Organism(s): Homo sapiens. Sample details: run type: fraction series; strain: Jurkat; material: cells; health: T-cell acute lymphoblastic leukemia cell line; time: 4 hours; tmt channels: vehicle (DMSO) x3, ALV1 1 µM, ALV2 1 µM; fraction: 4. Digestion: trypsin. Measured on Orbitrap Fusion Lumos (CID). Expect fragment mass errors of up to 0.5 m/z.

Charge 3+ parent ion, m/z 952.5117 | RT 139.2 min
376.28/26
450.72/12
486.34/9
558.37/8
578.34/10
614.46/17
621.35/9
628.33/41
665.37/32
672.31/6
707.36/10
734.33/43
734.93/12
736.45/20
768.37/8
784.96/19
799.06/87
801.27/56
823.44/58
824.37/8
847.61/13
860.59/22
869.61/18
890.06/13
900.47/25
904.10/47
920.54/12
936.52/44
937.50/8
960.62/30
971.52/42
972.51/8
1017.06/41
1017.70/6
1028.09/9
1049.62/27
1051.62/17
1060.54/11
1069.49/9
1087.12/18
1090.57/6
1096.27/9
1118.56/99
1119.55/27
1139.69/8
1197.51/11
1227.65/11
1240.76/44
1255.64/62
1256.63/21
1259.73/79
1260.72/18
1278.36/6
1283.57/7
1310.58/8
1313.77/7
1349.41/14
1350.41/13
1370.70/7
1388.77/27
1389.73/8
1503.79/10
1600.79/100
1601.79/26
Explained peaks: [(376.28, "y1 +K[+229.1629]"), (578.34, "y3 +SD"), (665.37, "y4 +S"), (736.45, "y5 +A"), (823.44, "y6 +S"), (936.52, "y7 +I"), (1049.62, "y8 +I"), (1259.73, "y10 +PI"), (1388.77, "y11 +E"), (1503.79, "y12 +D"), (1600.79, "y13 +P"), (869.61, "y14^2 +H"), (1028.09, "y17^2 +VAF"), (1278.36, "y22^2"), (558.37, "b4"), (672.31, "b5 +N"), (900.47, "b7 +EV"), (450.72, "b7^2"), (971.52, "b8 +A"), (486.34, "b8^2"), (1118.56, "b9 +F"), (1255.64, "b10 +H"), (628.33, "b10^2"), (734.33, "b12^2 +PD"), (799.06, "b13^2 +E"), (847.61, "b14^2 +P"), (904.10, "b15^2 +I"), (960.62, "b16^2 +I"), (1017.06, "b17^2 +I"), (1060.54, "b18^2 +S"), (1096.27, "b19^2 +A"), (1139.69, "b20^2 +S"), (1240.76, "b22^2 +SD"), (1370.70, "y11-18"), (860.59, "y14-18^2"), (1051.62, "b18-18^2"), (1087.12, "b19-18^2"), (1090.57, "a9"), (1227.65, "a10"), (801.27, "y13^2 or b6"), (824.37, "y6 isotope"), (937.50, "y7 isotope"), (972.51, "b8 isotope"), (1119.55, "b9 isotope"), (1256.63, "b10 isotope"), (1260.72, "y10 isotope"), (1389.73, "y11 isotope"), (1601.79, "y13 isotope")]
Sequence: [+229.1629]-AGSINEVAFHPDEPIIISASSDK[+229.1629] (confidence 99%)
PTMs: a TMT 6/10/11-plex tag on the N-terminus and a TMT 6/10/11-plex tag on K23; Molecular formula: C121[13C]8H205N29[15N]2O41; Precursor mass error: +0.5 ppm; Intensity explained: 89%; Backbone bonds with an ion: 19 of 22; Species: Homo sapiens; Neutral mass: 2854.513 Da; Peptide ends: one end was not made by the enzyme; Residues whose order the peaks leave open: G2-I4, S21-D22